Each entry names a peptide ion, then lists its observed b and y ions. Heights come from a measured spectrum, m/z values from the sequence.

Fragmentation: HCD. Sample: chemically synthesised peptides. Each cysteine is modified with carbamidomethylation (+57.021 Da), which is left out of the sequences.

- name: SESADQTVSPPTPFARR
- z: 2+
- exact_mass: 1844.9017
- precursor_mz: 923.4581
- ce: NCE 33
175.119=13 [y1] / 471.269=7 [y8 2+] / 678.873=100 [y12 2+] / 815.421=33 [y15 2+] / 941.532=13 [y8] / 1028.564=7 [y9]
//

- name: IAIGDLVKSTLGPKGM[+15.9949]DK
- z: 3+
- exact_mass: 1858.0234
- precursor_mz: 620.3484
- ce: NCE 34
147.113=26 [y1] / 185.128=100 [b2] / 262.140=7 [y2] / 298.213=5 [b3] / 346.176=6 [y6 2+] / 355.234=2 [b4] /
374.687=9 [y7 2+] / 431.229=3 [y8 2+] / 466.197=17 [y4] / 470.261=8 [b5] / 481.752=2 [y9 2+] / 525.268=9 [y10 2+] /
589.316=38 [y11 2+] / 638.850=25 [y12 2+] / 691.344=13 [y6] / 695.392=21 [y13 2+] / 748.366=28 [y7] / 752.906=15 [y14 2+] /
781.416=93 [y15 2+] / 837.958=55 [y16 2+] / 861.450=8 [y8] / 873.477=42 [y17 2+] / 962.498=8 [y9] / 998.588=2 [b10] /
1049.530=25 [y10] / 1177.625=14 [y11] / 1276.693=3 [y12]
//

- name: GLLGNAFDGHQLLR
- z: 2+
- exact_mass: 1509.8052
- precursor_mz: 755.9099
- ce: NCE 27
171.113=11 [b2] / 175.119=19 [y1] / 284.197=11 [b3] / 288.203=11 [y2] / 341.218=7 [b4] / 401.287=15 [y3] /
455.261=4 [b5] / 493.264=4 [y8 2+] / 526.298=11 [b6] / 528.783=7 [y9 2+] / 529.346=15 [y4] / 585.804=19 [y10 2+] /
614.315=67 [y11 2+] / 666.405=11 [y5] / 670.857=100 [y12 2+] / 723.426=48 [y6] / 727.399=7 [y13 2+] / 788.394=4 [b8] /
838.453=52 [y7] / 982.474=7 [b10] / 985.521=70 [y8] / 1056.558=37 [y9] / 1110.533=7 [b11] / 1170.601=19 [y10] /
1223.617=7 [b12] / 1227.623=48 [y11] / 1336.701=7 [b13] / 1340.707=7 [y12]
//

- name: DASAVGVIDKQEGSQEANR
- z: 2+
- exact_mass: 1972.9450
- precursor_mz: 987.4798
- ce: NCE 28
175.119=12 [y1] / 187.071=4 [b2] / 274.103=11 [b3] / 289.162=9 [y2] / 345.140=56 [b4] / 360.199=24 [y3] /
444.209=36 [b5] / 489.242=10 [y4] / 501.230=52 [b6] / 573.779=8 [y10 2+] / 600.299=58 [b7] / 617.300=8 [y5] /
687.834=12 [y12 2+] / 704.332=8 [y6] / 713.383=21 [b8] / 737.368=20 [y13 2+] / 761.354=48 [y7] / 765.879=86 [y14 2+] /
815.413=60 [y15 2+] / 828.410=14 [b9] / 850.932=32 [y16 2+] / 890.396=45 [y8] / 894.448=39 [y17 2+] / 929.966=100 [y18 2+] /
956.505=7 [b10] / 1018.455=60 [y9] / 1084.563=16 [b11] / 1146.550=71 [y10] / 1213.606=23 [b12] / 1261.577=78 [y11] /
1374.661=67 [y12] / 1473.729=8 [y13] / 1530.751=47 [y14] / 1614.761=3 [b16] / 1629.819=3 [y15]
//

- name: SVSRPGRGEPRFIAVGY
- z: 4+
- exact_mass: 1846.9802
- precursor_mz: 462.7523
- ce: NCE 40
182.081=100 [y1] / 187.108=12 [b2] / 239.103=42 [y2] / 370.712=8 [b7 2+] / 393.883=49 [b11 3+] / 399.222=2 [b8 2+] /
430.241=5 [b4] / 442.906=23 [b12 3+] / 463.744=20 [b9 2+] / 480.600=36 [b13 3+] / 504.279=42 [b14 3+] / 522.292=2 [y5] /
527.294=5 [b5] / 537.302=9 [b15 3+] / 554.634=28 [y15 3+] / 556.309=9 [b16 3+] / 587.657=6 [y16 3+] / 590.321=4 [b11 2+] /
632.844=2 [y11 2+] / 663.855=3 [b12 2+] / 709.881=7 [y13 2+] / 720.397=13 [b13 2+] / 755.916=9 [b14 2+] / 922.515=3 [y8]
//

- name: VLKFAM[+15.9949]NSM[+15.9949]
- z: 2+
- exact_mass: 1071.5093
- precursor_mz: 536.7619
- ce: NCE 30
166.053=100 [y1] / 213.160=42 [b2] / 253.085=63 [y2] / 341.255=10 [b3] / 367.128=23 [y3] / 454.239=13 [b8 2+] /
488.323=20 [b4] / 514.164=27 [y4] / 559.360=20 [b5] / 585.201=10 [y5] / 706.396=15 [b6] / 732.269=14 [y6] /
820.439=21 [b7] / 860.364=97 [y7] / 907.471=18 [b8] / 973.448=20 [y8]
//

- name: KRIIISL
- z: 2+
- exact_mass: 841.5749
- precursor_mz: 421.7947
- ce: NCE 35
132.102=63 [y1] / 219.134=100 [y2] / 256.189=11 [b4 2+] / 285.203=11 [b2] / 312.731=7 [b5 2+] / 332.218=1 [y3] /
356.247=7 [b6 2+] / 398.287=8 [b3] / 511.371=40 [b4] / 624.456=34 [b5] / 711.488=12 [b6] / 714.487=1 [y6]
//

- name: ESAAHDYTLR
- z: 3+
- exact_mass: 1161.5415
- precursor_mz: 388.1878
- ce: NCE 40
175.119=69 [y1] / 288.203=28 [y2] / 306.125=4 [b6 2+] / 389.251=28 [y3] / 402.704=58 [y6 2+] / 438.222=7 [y7 2+] /
473.741=3 [y8 2+] / 552.314=74 [y4] / 667.341=100 [y5] / 804.400=11 [y6] / 875.437=4 [y7]
//

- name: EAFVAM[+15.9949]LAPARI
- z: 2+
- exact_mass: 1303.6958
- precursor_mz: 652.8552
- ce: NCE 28
201.087=26 [b2] / 288.203=4 [y2] / 348.155=47 [b3] / 359.240=2 [y3] / 394.228=4 [y7 2+] / 429.747=9 [y8 2+] /
447.224=11 [b4] / 456.293=100 [y4] / 479.281=3 [y9 2+] / 518.261=6 [b5] / 527.330=54 [y5] / 552.815=8 [y10 2+] /
640.414=30 [y6] / 665.296=5 [b6] / 778.380=5 [b7] / 787.449=28 [y7] / 849.417=4 [b8] / 858.487=56 [y8] /
957.555=15 [y9] / 1104.623=4 [y10]
//

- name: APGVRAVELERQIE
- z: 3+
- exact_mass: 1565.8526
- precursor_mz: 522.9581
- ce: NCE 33
148.060=18 [y1] / 169.097=8 [b2] / 241.148=1 [b5 2+] / 261.145=3 [y2] / 326.200=2 [b7 2+] / 390.722=3 [b8 2+] /
394.219=2 [y6 2+] / 481.288=1 [b5] / 545.304=7 [y4] / 589.836=4 [b11 2+] / 621.844=3 [y10 2+] / 651.394=1 [b7] /
653.865=12 [b12 2+] / 671.378=6 [y11 2+] / 674.347=12 [y5] / 699.889=100 [y12 2+] / 710.407=6 [b13 2+] / 748.415=39 [y13 2+] /
780.436=4 [b8] / 787.431=9 [y6] / 916.473=4 [y7]
//

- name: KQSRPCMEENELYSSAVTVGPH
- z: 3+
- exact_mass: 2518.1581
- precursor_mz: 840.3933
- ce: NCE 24
156.077=22 [y1] / 253.130=11 [y2] / 310.151=24 [y3] / 409.219=7 [y4] / 500.294=4 [b4] / 509.234=5 [b8 2+] /
510.267=18 [y5] / 573.755=7 [b9 2+] / 609.336=15 [y6] / 630.777=13 [b10 2+] / 680.373=11 [y7] / 695.298=62 [b11 2+] /
751.840=100 [b12 2+] / 767.405=24 [y8] / 833.372=67 [b13 2+] / 854.437=51 [y9] / 876.888=25 [b14 2+] / 920.404=7 [b15 2+] /
955.922=15 [b16 2+] / 1005.456=13 [b17 2+] / 1017.500=58 [y10] / 1055.980=4 [b18 2+] / 1105.514=7 [b19 2+] / 1130.584=16 [y11] /
1132.010=4 [y20 2+] / 1134.025=4 [b20 2+] / 1182.552=4 [b21 2+] / 1196.039=9 [y21 2+]
//

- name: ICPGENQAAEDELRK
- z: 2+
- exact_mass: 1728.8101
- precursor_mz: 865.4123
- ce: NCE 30
274.122=12 [b2] / 416.298=2 [y3] / 545.341=4 [y4] / 660.367=2 [y5] / 680.329=2 [y12 2+] / 728.855=100 [y13 2+] /
789.410=2 [y6] / 808.870=17 [y14 2+] / 860.447=5 [y7] / 931.484=5 [y8] / 1059.543=2 [y9] / 1173.586=5 [y10] /
1359.650=2 [y12] / 1456.703=21 [y13]
//